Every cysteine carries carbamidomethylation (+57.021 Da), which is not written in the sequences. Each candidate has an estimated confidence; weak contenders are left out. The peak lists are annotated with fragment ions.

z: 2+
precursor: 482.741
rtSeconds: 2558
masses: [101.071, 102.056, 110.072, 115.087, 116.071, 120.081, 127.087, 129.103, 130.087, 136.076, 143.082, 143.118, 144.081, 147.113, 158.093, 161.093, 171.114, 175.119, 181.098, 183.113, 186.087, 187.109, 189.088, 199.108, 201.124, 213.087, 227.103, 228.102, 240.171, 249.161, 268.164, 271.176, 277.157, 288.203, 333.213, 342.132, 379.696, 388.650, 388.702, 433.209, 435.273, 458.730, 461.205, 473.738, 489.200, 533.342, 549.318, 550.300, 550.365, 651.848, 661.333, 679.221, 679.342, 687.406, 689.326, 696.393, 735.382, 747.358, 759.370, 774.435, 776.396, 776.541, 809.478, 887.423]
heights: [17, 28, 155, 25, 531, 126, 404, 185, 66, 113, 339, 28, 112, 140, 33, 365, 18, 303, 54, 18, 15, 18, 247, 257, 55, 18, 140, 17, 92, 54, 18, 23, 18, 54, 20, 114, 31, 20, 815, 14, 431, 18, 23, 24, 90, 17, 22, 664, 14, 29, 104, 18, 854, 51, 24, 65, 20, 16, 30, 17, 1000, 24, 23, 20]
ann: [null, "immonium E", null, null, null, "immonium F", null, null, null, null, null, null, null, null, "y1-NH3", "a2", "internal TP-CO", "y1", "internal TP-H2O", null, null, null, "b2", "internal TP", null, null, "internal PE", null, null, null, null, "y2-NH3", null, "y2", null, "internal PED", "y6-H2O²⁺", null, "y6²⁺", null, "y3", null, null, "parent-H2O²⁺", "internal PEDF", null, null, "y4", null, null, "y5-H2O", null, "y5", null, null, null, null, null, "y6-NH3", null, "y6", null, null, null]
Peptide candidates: {"STPEDFIR": "99%"}
PTMs: none | Molecular formula: C42H65N11O15 | Theoretical neutral mass: 963.4662 Da | Bond coverage: 6 of 7 | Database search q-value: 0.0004 | Specificity: one end was not made by the enzyme | Order taken from the database: S1-T2

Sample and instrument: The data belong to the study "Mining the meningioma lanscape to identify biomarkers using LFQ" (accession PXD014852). The sample derives from Homo sapiens. Snap-frozen tissue washed in PBS, lysed in 8 M urea with sonication, trypsin digested, C18 cleanup; 1 µg peptides on nano-LC Q Exactive, 240 min gradient, label-free DDA. Conditions of this sample: material: brain tumor tissue; clinical group: meningioma. Protease for the digest: trypsin. Fragmentation was carried out by HCD, with Q Exactive as the instrument.